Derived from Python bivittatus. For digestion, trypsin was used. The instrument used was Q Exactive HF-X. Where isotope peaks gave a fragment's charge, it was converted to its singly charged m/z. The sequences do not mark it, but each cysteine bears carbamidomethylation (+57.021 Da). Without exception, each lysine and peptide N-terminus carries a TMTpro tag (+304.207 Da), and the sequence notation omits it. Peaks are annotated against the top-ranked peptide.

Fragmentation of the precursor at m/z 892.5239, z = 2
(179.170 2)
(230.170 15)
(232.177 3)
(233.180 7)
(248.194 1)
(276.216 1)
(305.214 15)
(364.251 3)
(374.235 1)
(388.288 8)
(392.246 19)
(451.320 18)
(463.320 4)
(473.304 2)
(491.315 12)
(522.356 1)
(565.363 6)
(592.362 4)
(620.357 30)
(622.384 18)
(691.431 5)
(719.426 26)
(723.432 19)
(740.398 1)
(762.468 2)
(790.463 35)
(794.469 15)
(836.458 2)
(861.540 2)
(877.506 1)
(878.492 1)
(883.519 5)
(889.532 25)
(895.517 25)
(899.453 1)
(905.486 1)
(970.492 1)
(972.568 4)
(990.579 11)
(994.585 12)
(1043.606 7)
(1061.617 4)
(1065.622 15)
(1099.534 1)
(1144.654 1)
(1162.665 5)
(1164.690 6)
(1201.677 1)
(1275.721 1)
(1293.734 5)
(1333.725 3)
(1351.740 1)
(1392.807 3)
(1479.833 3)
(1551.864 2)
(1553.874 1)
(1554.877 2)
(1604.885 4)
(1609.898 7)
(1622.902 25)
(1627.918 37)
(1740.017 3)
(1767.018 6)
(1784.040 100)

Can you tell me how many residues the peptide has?
It has 12 residues.

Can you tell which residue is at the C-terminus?
K = lysine.

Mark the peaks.
451.32 (y(1) +K), 565.36 (y(2) +N), 622.38 (y(3) +G), 723.43 (y(4) +T), 794.47 (y(5) +A), 895.52 (y(6) +T), 994.59 (y(7) +V), 1065.62 (y(8) +A), 1164.69 (y(9) +V), 1293.73 (y(10) +E), 1392.81 (y(11) +V), 392.25 (b(1) +S), 491.32 (b(2) +V), 620.36 (b(3) +E), 719.43 (b(4) +V), 790.46 (b(5) +A), 889.53 (b(6) +V), 990.58 (b(7) +T), 1061.62 (b(8) +A), 1162.67 (b(9) +T), 1333.73 (b(11) +GN), 877.51 (y(6)-H2O), 878.49 (y(6)-NH3), 1275.72 (y(10)-H2O), 473.30 (b(2)-H2O), 972.57 (b(7)-H2O), 1043.61 (b(8)-H2O), 1144.65 (b(9)-H2O), 1201.68 (b(10)-H2O), 364.25 (a(1)), 463.32 (a(2)), 592.36 (a(3)), 691.43 (a(4)), 762.47 (a(5)), 861.54 (a(6)), 883.52 (precursor-H2O++), 1784.04 (precursor), 305.21 (intact tag)

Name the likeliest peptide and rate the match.
#1 SVEVAVTATGNK - near certain

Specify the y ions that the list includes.
y1, y2, y3, y4, y5, y6, y7, y8, y9, y10 and y11.

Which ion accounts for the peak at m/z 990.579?
m/z 990.579 corresponds to b(7), i.e. the first 7 residues (SVEVAVT), charge 1+.

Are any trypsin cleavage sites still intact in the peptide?
Zero missed sites.

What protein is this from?
Reticulon (RTN1, A0A9F2WD47), residues 464 to 475.